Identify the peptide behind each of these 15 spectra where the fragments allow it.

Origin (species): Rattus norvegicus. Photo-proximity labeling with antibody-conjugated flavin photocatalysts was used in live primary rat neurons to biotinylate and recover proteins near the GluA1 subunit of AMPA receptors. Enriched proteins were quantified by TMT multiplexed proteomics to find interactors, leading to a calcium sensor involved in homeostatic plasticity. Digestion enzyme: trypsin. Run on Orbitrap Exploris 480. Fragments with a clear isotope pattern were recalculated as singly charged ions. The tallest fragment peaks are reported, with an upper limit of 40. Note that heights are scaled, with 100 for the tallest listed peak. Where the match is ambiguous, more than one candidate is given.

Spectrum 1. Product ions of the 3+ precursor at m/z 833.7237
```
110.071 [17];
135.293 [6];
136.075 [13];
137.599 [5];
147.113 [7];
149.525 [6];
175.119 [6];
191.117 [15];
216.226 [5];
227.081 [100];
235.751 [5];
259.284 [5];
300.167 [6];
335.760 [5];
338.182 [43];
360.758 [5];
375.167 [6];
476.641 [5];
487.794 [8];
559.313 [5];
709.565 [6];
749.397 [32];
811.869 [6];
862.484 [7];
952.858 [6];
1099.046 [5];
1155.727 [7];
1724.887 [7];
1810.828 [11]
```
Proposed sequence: no reliable match

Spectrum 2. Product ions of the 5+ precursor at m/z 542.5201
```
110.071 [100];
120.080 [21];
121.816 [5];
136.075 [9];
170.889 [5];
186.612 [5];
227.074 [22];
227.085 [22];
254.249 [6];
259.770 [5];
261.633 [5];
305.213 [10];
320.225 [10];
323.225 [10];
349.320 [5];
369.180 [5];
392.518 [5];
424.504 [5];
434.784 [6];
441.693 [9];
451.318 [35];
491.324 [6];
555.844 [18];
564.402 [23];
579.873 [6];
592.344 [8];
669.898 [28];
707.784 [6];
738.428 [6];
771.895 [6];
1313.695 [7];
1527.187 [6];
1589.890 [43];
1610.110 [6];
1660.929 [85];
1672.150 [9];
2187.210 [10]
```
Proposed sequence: unidentified

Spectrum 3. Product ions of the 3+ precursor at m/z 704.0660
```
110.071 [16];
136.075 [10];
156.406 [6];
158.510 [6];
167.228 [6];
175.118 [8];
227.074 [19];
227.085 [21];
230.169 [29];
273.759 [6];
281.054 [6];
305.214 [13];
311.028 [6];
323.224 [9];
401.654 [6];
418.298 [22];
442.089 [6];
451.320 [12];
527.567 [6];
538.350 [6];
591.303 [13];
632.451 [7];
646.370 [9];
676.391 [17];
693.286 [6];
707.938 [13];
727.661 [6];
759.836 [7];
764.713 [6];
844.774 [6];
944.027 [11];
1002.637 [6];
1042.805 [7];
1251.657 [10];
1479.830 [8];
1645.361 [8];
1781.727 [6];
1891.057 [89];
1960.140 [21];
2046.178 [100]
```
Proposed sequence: no reliable match

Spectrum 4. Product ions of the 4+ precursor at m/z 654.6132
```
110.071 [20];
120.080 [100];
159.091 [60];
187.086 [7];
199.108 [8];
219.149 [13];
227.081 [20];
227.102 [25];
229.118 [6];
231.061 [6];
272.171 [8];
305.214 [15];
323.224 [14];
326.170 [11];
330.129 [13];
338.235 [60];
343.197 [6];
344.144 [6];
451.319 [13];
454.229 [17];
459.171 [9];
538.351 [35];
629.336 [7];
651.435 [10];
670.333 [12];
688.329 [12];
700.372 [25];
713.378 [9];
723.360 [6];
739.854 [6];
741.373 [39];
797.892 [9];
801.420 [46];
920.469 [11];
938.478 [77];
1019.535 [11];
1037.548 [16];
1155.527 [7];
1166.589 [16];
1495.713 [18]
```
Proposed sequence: not identified

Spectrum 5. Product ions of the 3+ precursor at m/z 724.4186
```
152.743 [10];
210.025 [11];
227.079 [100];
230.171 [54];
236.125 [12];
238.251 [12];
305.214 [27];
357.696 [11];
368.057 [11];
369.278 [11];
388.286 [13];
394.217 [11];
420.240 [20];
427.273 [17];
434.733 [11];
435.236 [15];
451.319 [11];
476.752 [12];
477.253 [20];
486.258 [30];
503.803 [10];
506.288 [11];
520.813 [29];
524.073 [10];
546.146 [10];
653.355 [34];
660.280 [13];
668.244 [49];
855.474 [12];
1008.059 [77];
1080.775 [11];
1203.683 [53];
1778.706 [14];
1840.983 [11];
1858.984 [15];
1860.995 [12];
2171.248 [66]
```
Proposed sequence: (+304.21)-DK(+304.21)STYIESSTK(+304.21)
Posterior probability: 80%
Also possible: anything else, 20%
Annotation:
```
152.743 [10] "none";
210.025 [11] "none";
227.079 [100] "none";
230.171 [54] "none";
236.125 [12] "none";
238.251 [12] "none";
305.214 [27] "intact tag";
357.696 [11] "none";
368.057 [11] "none";
369.278 [11] "none";
388.286 [13] "none";
394.217 [11] "none";
420.240 [20] "b1";
427.273 [17] "none";
434.733 [11] "none";
435.236 [15] "none";
451.319 [11] "y1";
476.752 [12] "none";
477.253 [20] "none";
486.258 [30] "none";
503.803 [10] "none";
506.288 [11] "none";
520.813 [29] "b4++";
524.073 [10] "none";
546.146 [10] "none";
653.355 [34] "none";
660.280 [13] "none";
668.244 [49] "none";
855.474 [12] "y5";
1008.059 [77] "none";
1080.775 [11] "none";
1203.683 [53] "b5";
1778.706 [14] "none";
1840.983 [11] "none";
1858.984 [15] "none";
1860.995 [12] "none";
2171.248 [66] "none"
```

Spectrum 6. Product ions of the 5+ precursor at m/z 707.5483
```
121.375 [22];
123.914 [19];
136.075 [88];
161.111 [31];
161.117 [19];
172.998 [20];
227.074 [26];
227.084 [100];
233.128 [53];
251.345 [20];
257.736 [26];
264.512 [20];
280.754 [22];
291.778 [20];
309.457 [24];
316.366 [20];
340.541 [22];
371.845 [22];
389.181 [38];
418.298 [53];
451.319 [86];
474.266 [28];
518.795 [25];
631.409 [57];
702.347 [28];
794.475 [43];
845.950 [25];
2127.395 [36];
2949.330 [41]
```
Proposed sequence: unidentified

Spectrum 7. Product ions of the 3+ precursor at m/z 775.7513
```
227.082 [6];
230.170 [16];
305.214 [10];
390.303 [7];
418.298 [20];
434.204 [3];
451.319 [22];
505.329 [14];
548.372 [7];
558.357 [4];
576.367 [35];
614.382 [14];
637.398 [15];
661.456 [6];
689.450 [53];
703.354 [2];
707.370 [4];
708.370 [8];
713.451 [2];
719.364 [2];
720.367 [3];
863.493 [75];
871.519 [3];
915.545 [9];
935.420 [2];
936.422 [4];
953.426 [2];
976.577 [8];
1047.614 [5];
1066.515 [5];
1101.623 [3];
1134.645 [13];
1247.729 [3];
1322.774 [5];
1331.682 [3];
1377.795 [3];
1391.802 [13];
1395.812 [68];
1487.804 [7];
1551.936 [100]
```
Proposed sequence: (+304.21)-DAGGNM(+15.99)SIQFLGTVYK(+304.21)
Posterior probability: 90%
Calculated mass: 2324.2332 Da; Cleavages seen: 7 of 15; Source protein: Propionyl-CoA carboxylase alpha chain, mitochondrial (Pcca, P14882); Protein positions: 629-644; Organism: Rattus norvegicus
Annotation:
```
227.082 [6] "none";
230.170 [16] "none";
305.214 [10] "intact tag";
390.303 [7] "none";
418.298 [20] "none";
434.204 [3] "none";
451.319 [22] "y1";
505.329 [14] "none";
548.372 [7] "none";
558.357 [4] "none";
576.367 [35] "none";
614.382 [14] "y2";
637.398 [15] "none";
661.456 [6] "none";
689.450 [53] "none";
703.354 [2] "none";
707.370 [4] "none";
708.370 [8] "none";
713.451 [2] "y3";
719.364 [2] "b5";
720.367 [3] "none";
863.493 [75] "none";
871.519 [3] "y5";
915.545 [9] "none";
935.420 [2] "b7-H2O";
936.422 [4] "none";
953.426 [2] "b7";
976.577 [8] "none";
1047.614 [5] "none";
1066.515 [5] "b8";
1101.623 [3] "none";
1134.645 [13] "none";
1247.729 [3] "none";
1322.774 [5] "none";
1331.682 [3] "none";
1377.795 [3] "none";
1391.802 [13] "none";
1395.812 [68] "none";
1487.804 [7] "none";
1551.936 [100] "none"
```

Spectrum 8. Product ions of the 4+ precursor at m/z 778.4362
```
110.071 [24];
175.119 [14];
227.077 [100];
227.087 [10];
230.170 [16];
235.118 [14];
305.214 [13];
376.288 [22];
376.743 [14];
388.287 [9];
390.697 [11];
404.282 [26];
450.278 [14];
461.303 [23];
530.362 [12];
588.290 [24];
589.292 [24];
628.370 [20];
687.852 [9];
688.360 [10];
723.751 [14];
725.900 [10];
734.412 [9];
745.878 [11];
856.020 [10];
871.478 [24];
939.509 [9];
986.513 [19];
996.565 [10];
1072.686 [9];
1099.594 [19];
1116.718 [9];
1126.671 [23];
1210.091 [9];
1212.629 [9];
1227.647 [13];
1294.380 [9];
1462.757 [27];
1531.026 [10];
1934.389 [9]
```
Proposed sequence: (+304.21)-VM(+15.99)DNLNLPK(+304.21)PHQIDIAVPANMR
Posterior probability: 90%
Calculated mass: 3109.7026 Da; Cleavages seen: 7 of 21; Source protein: Persulfide dioxygenase ETHE1, mitochondrial (Ethe1, A6J903); Protein positions: 225-246; Organism: Rattus norvegicus
Annotation:
```
110.071 [24] "imm. H";
175.119 [14] "y1";
227.077 [100] "none";
227.087 [10] "none";
230.170 [16] "none";
235.118 [14] "none";
305.214 [13] "intact tag";
376.288 [22] "a1";
376.743 [14] "none";
388.287 [9] "none";
390.697 [11] "none";
404.282 [26] "b1";
450.278 [14] "none";
461.303 [23] "none";
530.362 [12] "none";
588.290 [24] "y5";
589.292 [24] "none";
628.370 [20] "none";
687.852 [9] "none";
688.360 [10] "none";
723.751 [14] "none";
725.900 [10] "none";
734.412 [9] "none";
745.878 [11] "none";
856.020 [10] "none";
871.478 [24] "y8";
939.509 [9] "none";
986.513 [19] "y9";
996.565 [10] "none";
1072.686 [9] "none";
1099.594 [19] "y10";
1116.718 [9] "none";
1126.671 [23] "none";
1210.091 [9] "none";
1212.629 [9] "none";
1227.647 [13] "y11";
1294.380 [9] "none";
1462.757 [27] "none";
1531.026 [10] "none";
1934.389 [9] "none"
```

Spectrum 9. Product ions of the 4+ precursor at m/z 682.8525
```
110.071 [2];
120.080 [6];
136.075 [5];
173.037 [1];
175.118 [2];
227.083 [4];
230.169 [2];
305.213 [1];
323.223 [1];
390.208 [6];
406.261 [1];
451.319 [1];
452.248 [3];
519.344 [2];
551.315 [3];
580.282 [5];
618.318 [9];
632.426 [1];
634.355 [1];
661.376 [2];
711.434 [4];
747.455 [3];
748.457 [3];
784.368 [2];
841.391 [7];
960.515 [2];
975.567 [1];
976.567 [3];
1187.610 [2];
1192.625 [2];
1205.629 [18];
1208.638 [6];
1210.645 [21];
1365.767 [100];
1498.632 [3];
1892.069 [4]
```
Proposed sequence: (+304.21)-M(+15.99)VMPGGIDVHTHFQM(+15.99)PYK(+304.21)
Posterior probability: 50%
Also possible: (+304.21)-M(+15.99)VM(+15.99)PGGIDVHTHFQMPYK(+304.21), 5%; anything else, 45%
Positional isomers that this scan does not fully resolve.
Annotation (best match):
```
110.071 [2] "imm. H";
120.080 [6] "imm. F";
136.075 [5] "imm. Y";
173.037 [1] "none";
175.118 [2] "none";
227.083 [4] "none";
230.169 [2] "none";
305.213 [1] "intact tag";
323.223 [1] "none";
390.208 [6] "none";
406.261 [1] "none";
451.319 [1] "y1";
452.248 [3] "b1";
519.344 [2] "none";
551.315 [3] "b2";
580.282 [5] "none";
618.318 [9] "none";
632.426 [1] "none";
634.355 [1] "none";
661.376 [2] "none";
711.434 [4] "y3";
747.455 [3] "none";
748.457 [3] "none";
784.368 [2] "none";
841.391 [7] "none";
960.515 [2] "none";
975.567 [1] "none";
976.567 [3] "none";
1187.610 [2] "none";
1192.625 [2] "none";
1205.629 [18] "none";
1208.638 [6] "none";
1210.645 [21] "none";
1365.767 [100] "none";
1498.632 [3] "none";
1892.069 [4] "none"
```

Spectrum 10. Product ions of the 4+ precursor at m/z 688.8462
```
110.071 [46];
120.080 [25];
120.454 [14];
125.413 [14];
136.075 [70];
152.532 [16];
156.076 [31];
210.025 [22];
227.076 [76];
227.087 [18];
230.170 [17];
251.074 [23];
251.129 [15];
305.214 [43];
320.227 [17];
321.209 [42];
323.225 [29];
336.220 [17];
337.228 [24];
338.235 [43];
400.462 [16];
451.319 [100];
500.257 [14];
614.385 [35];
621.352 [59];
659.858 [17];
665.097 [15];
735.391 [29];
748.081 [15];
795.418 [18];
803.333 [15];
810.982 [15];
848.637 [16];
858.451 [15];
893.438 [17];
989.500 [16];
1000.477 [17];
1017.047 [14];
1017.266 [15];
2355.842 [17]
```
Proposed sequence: (+304.21)-TSQNSELNNM(+15.99)QDLVEDYK(+304.21)
Posterior probability: 90%
Calculated mass: 2751.3518 Da; Cleavages seen: 5 of 17; Source protein: Keratin, type II cytoskeletal 2 epidermal (KRT2, P35908); Protein positions: 248-265; Organism: Homo sapiens
Annotation:
```
110.071 [46] "none";
120.080 [25] "none";
120.454 [14] "none";
125.413 [14] "none";
136.075 [70] "imm. Y";
152.532 [16] "none";
156.076 [31] "none";
210.025 [22] "none";
227.076 [76] "none";
227.087 [18] "none";
230.170 [17] "none";
251.074 [23] "none";
251.129 [15] "none";
305.214 [43] "intact tag";
320.227 [17] "none";
321.209 [42] "none";
323.225 [29] "none";
336.220 [17] "none";
337.228 [24] "none";
338.235 [43] "none";
400.462 [16] "none";
451.319 [100] "y1";
500.257 [14] "none";
614.385 [35] "y2";
621.352 [59] "b3";
659.858 [17] "none";
665.097 [15] "none";
735.391 [29] "b4";
748.081 [15] "none";
795.418 [18] "none";
803.333 [15] "none";
810.982 [15] "none";
848.637 [16] "none";
858.451 [15] "y4";
893.438 [17] "none";
989.500 [16] "none";
1000.477 [17] "y14-H2O++";
1017.047 [14] "none";
1017.266 [15] "none";
2355.842 [17] "none"
```

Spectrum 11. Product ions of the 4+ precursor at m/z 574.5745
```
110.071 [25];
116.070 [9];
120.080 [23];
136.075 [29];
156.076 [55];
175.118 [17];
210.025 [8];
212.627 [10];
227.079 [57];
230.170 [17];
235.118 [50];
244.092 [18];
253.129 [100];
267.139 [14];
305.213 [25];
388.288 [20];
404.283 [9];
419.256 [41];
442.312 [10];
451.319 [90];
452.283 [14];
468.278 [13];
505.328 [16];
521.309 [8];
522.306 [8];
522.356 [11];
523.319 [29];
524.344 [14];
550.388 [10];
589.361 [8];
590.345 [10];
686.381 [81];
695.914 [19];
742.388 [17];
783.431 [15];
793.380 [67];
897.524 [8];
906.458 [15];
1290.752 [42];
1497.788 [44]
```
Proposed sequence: (+304.21)-NMQDLVEDYK(+304.21)K(+304.21)
Posterior probability: 85%
Also possible: anything else, 15%
Calculated mass: 2294.2762 Da; Cleavages seen: 6 of 10; Source protein: Keratin, type II cytoskeletal 2 epidermal (KRT2, P35908); Protein positions: 256-266; Organism: Homo sapiens
Annotation:
```
110.071 [25] "none";
116.070 [9] "none";
120.080 [23] "none";
136.075 [29] "imm. Y";
156.076 [55] "none";
175.118 [17] "none";
210.025 [8] "none";
212.627 [10] "none";
227.079 [57] "none";
230.170 [17] "none";
235.118 [50] "none";
244.092 [18] "none";
253.129 [100] "none";
267.139 [14] "none";
305.213 [25] "intact tag";
388.288 [20] "none";
404.283 [9] "none";
419.256 [41] "b1";
442.312 [10] "y2++";
451.319 [90] "y1";
452.283 [14] "none";
468.278 [13] "none";
505.328 [16] "none";
521.309 [8] "none";
522.306 [8] "a2";
522.356 [11] "none";
523.319 [29] "none";
524.344 [14] "none";
550.388 [10] "none";
589.361 [8] "none";
590.345 [10] "none";
686.381 [81] "none";
695.914 [19] "none";
742.388 [17] "none";
783.431 [15] "none";
793.380 [67] "b4";
897.524 [8] "none";
906.458 [15] "b5";
1290.752 [42] "y5";
1497.788 [44] "none"
```

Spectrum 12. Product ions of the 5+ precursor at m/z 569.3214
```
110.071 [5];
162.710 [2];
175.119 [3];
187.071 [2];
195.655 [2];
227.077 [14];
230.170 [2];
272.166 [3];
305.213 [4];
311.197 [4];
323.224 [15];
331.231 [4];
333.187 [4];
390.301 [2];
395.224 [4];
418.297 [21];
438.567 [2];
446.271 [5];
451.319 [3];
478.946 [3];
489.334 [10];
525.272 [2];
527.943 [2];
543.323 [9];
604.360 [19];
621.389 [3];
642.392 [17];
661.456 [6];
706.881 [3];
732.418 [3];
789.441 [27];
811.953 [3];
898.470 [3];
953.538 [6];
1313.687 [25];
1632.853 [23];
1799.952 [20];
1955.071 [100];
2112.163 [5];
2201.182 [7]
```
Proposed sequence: no reliable match

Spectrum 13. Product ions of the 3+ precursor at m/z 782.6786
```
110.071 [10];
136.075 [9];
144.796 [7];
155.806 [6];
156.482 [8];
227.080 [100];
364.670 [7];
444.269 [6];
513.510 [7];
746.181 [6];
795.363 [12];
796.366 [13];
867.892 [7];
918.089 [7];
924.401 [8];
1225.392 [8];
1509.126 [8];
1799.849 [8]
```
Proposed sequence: no reliable match

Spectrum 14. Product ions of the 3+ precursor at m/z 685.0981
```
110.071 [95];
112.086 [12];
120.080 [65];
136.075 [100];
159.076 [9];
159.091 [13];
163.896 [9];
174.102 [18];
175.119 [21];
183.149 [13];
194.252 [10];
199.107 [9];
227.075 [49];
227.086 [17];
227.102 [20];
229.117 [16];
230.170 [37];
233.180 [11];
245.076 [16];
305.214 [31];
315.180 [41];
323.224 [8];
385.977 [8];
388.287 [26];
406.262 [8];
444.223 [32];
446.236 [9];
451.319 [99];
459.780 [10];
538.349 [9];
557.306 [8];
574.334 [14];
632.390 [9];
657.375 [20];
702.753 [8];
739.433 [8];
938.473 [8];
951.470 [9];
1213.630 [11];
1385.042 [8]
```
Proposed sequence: unidentified

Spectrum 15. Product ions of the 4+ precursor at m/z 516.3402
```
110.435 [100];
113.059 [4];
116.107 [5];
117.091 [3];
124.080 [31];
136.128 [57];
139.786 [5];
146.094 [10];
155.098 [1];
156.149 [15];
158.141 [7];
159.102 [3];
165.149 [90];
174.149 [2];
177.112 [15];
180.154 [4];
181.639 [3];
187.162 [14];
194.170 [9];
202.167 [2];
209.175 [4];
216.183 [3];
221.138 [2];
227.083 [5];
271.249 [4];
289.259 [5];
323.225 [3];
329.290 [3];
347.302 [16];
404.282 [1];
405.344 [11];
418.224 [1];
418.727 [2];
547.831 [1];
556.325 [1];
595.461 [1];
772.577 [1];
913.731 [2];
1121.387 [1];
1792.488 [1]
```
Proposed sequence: unknown